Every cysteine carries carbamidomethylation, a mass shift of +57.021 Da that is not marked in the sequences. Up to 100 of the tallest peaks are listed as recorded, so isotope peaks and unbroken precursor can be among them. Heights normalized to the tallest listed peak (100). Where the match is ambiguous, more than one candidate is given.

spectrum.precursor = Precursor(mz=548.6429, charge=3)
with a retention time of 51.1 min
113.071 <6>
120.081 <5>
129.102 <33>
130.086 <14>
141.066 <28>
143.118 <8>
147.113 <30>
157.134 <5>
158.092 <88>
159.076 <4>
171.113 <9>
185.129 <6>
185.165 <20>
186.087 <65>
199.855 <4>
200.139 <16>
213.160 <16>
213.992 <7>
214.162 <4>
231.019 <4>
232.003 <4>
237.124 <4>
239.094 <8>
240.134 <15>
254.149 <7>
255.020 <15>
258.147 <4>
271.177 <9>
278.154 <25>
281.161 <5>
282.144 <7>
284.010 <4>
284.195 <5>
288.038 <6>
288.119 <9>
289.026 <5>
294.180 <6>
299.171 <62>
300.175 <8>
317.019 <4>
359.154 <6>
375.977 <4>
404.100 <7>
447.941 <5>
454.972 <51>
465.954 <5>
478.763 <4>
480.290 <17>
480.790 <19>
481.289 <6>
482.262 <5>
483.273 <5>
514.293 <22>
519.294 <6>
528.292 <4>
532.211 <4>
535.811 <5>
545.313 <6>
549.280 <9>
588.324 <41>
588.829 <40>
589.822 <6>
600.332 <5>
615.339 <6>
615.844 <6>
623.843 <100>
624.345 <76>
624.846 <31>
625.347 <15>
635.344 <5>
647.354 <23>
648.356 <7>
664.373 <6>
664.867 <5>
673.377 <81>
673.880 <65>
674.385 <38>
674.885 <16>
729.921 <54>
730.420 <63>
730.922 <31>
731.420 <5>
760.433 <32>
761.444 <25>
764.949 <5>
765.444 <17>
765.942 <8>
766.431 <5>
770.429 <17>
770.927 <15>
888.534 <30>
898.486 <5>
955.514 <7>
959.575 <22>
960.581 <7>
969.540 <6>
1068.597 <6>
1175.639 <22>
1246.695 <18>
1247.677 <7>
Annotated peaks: 147.113 (y1), 278.154 (y2), 519.294 (y4), 647.354 (y5), 760.433 (y6), 888.534 (y7), 959.575 (y8), 480.290 (y8^2), 1175.639 (y10), 588.324 (y10^2), 1246.695 (y11), 623.843 (y11^2), 673.377 (y12^2), 729.921 (y13^2), 765.444 (y14^2), 186.087 (b2), 299.171 (b3), 129.102 (y1-H2O), 130.086 (y1-NH3), 535.811 (y9-H2O^2), 615.339 (y11-NH3^2), 664.373 (y12-H2O^2), 281.161 (b3-H2O), 282.144 (b3-NH3), 158.092 (a2), 271.177 (a3), 141.066 (internal-AS-H2O), 143.118 (internal-VA-CO), 157.134 (internal-AL-CO), 159.076 (internal-AS), 171.113 (internal-VA), 185.129 (internal-AL), 185.165 (internal-LV-CO), 200.139 (internal-AK), 213.160 (internal-LV), 240.134 (internal-VAS-H2O), 258.147 (internal-VAS), 284.195 (internal-ALV), 288.119 (internal-ASE), 359.154 (internal-ASEA), 214.162 (internal-LV M+1), 300.175 (b3 M+1), 480.790 (y8^2 M+1), 481.289 (y8^2 M+2), 588.829 (y10^2 M+1), 615.844 (y11-NH3^2 M+1), 624.345 (y11^2 M+1), 624.846 (y11^2 M+2), 625.347 (y11^2 M+3), 648.356 (y5 M+1), 673.880 (y12^2 M+1), 674.385 (y12^2 M+2), 674.885 (y12^2 M+3), 730.420 (y13^2 M+1), 730.922 (y13^2 M+2), 731.420 (y13^2 M+3), 765.942 (y14^2 M+1), 960.581 (y8 M+1)
Suggested sequence: NALVASEAKIQQLMK
Reliability: 0.99
Not ruled out: -
Molecular formula: C71H126N20O22S | Error: -0.5 ppm | Share of listed intensity explained: 81% | Bonds covered: 12 of 14 | Protein: ARF GTPase-activating protein GIT2 (GIT2, Q14161) | Location: 435-449 | Precursor neutral mass: 1642.907 Da | Residues the ladder does not order: S6-E7, Q12-L13

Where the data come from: The sample material stems from Homo sapiens. Digest: trypsin. Fragmentation type: HCD.